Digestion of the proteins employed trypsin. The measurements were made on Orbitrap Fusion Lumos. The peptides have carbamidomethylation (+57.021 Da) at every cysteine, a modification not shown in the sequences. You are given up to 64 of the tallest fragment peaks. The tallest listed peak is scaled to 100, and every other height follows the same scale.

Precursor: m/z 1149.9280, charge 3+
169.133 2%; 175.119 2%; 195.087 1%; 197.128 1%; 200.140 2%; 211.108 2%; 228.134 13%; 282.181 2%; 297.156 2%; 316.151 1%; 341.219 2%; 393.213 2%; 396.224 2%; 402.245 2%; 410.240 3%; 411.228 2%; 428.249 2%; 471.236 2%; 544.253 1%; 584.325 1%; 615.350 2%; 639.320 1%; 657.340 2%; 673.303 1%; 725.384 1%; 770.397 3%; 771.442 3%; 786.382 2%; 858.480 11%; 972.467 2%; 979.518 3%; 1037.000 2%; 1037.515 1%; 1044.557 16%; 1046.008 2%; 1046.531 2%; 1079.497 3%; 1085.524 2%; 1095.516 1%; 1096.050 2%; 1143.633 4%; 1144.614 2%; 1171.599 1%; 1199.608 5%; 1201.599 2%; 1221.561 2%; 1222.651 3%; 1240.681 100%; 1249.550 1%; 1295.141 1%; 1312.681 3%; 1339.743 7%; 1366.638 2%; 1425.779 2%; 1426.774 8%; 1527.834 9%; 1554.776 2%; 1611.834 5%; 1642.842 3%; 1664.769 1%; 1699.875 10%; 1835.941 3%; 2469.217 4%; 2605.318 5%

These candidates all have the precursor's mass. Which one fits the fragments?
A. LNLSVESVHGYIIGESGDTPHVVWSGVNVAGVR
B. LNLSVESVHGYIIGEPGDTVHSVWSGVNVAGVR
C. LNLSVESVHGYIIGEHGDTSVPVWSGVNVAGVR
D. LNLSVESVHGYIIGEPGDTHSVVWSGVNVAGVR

Option C: LNLSVESVHGYIIGEHGDTSVPVWSGVNVAGVR. Looking at matched b and y ions, we get 16 for A, 16 for B, 22 for C and 16 for D.

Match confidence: 99%
Peak assignments: 1240.681 = y12; 1044.557 = y10; 228.134 = b2; 858.480 = y9; 1699.875 = y17; 1527.834 = y15; 1426.774 = y14; 1339.743 = y13; 1611.834 = b15; 1199.608 = b11; 2469.217 = y24; 1143.633 = y11; 771.442 = y8; 1642.842 = y16; 1222.651 = y12-H2O; 1312.681 = b12; 410.240 = b4-H2O; 979.518 = b9; 402.245 = y4; 1046.008 = b20-H2O²⁺; 175.119 = y1; 428.249 = b4; 341.219 = b3; 200.140 = a2; 615.350 = y6; 471.236 = internal-HGYI; 1096.050 = b21-NH3²⁺; 211.108 = b2-NH3; 1425.779 = b13; 411.228 = b4-NH3; 169.133 = internal-VP-CO; 197.128 = internal-VP; 195.087 = internal-HG; 1295.141 = y25-NH3²⁺; 316.151 = internal-SVE; 725.384 = b7-H2O